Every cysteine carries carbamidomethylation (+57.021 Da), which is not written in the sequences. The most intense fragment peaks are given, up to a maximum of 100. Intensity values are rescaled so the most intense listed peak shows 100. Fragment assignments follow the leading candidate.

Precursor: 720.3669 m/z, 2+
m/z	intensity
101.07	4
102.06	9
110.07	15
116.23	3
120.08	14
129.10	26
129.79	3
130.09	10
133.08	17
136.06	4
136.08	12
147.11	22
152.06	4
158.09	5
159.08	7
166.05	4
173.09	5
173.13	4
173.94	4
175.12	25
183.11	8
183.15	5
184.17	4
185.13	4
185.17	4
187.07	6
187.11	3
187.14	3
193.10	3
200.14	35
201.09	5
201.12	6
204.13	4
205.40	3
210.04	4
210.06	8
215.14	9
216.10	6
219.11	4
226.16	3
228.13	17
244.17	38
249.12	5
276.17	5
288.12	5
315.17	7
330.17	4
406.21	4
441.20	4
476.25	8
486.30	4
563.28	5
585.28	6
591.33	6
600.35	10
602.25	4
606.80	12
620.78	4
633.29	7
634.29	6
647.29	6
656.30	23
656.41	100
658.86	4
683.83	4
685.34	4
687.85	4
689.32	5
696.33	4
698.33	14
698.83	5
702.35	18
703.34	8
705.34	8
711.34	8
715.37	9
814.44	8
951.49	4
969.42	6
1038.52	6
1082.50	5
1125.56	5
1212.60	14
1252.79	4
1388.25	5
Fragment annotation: y1 +R at 175.12; y2 +T at 276.17; y4 +PL at 486.30; y5 +N at 600.35; y6 +D at 715.37; y7 +V at 814.44; y8 +H at 951.49; y8++ at 476.25; y9 +S at 1038.52; y10 +S at 1125.56; y10++ at 563.28; y11 +S at 1212.60; y11++ at 606.80; b2 +NI at 228.13; b3 +S at 315.17; y1-NH3 at 158.09; a2 at 200.14; immonium H at 110.07
Putative peptide: NISSSHVDNPLTR
Match probability: 99%
Competing matches: n/a
Mods: none; Elemental formula: C59H98N20O22; Theoretical neutral mass: 1438.7165 Da; Precursor error: +1.9 ppm; Source protein: Suppressor of Ty 6 homolog (emb-5, P34703); Residues: 1214-1226; Measured neutral mass: 1438.719 Da

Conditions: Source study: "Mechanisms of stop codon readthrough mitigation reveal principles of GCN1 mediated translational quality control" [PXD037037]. Species in the dataset: Caenorhabditis elegans and Homo sapiens. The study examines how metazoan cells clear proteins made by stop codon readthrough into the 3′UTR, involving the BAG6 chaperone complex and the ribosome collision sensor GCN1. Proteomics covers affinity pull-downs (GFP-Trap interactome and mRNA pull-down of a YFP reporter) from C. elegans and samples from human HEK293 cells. The digest was prepared with trypsin. The instrument in this experiment was Q Exactive HF; ions were fragmented by HCD.